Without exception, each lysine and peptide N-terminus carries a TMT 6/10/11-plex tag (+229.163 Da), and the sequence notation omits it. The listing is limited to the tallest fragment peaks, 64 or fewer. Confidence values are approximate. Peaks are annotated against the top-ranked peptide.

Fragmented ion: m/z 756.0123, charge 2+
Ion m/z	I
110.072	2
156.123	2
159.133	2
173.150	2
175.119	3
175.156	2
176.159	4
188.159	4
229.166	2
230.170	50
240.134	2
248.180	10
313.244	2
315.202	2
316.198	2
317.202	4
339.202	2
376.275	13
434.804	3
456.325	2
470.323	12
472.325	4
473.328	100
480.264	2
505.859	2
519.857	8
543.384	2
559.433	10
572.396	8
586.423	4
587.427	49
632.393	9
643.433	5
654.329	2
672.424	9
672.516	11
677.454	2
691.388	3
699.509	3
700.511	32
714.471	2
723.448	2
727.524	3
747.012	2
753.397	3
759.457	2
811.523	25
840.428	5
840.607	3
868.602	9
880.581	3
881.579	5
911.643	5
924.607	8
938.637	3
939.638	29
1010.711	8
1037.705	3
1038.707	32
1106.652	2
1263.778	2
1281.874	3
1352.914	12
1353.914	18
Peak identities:
ion	m/z
y1 +K	376.28
y2 +P	473.33
y3 +V	572.40
y4 +A	643.43
y5 +A	714.47
y6 +P	811.52
y7 +L	924.61
b1 +K	587.43
b2 +L	700.51
b4 +PA	868.60
b4^2	434.80
b5 +A	939.64
b5^2	470.32
b6 +V	1038.71
b6^2	519.86
a1	559.43
a2	672.52
a4	840.61
a5	911.64
a6	1010.71
parent-18^2	747.01
internal PAA	240.13
internal PAAV	339.20
whole tag	230.17
Proposed peptides:
1. KLPAAVPK | 99%
Mods: only the fixed ones
Formula: C63[13C]12H130N13[15N]3O15
Calculated mass: 1510.0215 Da
Precursor error: -7.6 ppm
Intensity explained: 74%
From protein: Titin (TTN, A0A5F5PKC5)
Position in protein: 9439-9446
Neutral mass: 1510.010 Da
Residues the ladder does not order: none

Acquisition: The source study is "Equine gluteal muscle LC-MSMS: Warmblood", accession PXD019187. The sample originates from Equus caballus. Proteins were proteolysed with trypsin. Measurements were performed with Q Exactive HF as the instrument.